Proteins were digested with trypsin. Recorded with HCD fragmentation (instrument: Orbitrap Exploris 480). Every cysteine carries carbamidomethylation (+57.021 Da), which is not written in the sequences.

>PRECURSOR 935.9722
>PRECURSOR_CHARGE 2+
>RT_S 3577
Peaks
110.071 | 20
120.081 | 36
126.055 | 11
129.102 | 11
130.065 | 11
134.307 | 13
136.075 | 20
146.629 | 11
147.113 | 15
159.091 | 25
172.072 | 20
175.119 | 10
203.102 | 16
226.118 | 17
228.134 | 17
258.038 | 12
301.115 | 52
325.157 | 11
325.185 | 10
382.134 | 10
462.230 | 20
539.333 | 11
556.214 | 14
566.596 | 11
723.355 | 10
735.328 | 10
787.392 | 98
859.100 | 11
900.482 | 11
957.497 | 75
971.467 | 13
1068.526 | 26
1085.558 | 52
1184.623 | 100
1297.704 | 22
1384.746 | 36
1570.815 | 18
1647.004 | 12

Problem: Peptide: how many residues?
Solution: The peptide has 17 residues.

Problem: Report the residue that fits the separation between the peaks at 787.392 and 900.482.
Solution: Taking the difference yields 113.090, in agreement with leucine or isoleucine (L/I), residue mass 113.084.

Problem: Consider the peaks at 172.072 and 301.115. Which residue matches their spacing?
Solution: The separation is 129.043, consistent with glutamate (E) at residue mass 129.043.

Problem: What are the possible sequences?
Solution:
* NGEWSIVQGLPIDEASR: 99%

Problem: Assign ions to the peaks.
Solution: y11 = 1184.62, y7 = 787.39, y9 = 957.50, y10 = 1085.56, b3 = 301.12, y13 = 1384.75, y10-NH3 = 1068.53, imm(W) = 159.09, y12 = 1297.70, y4 = 462.23, b2 = 172.07, y14 = 1570.82, internal-VQ = 228.13, b5-H2O = 556.21, b9 = 971.47, y8 = 900.48, y1 = 175.12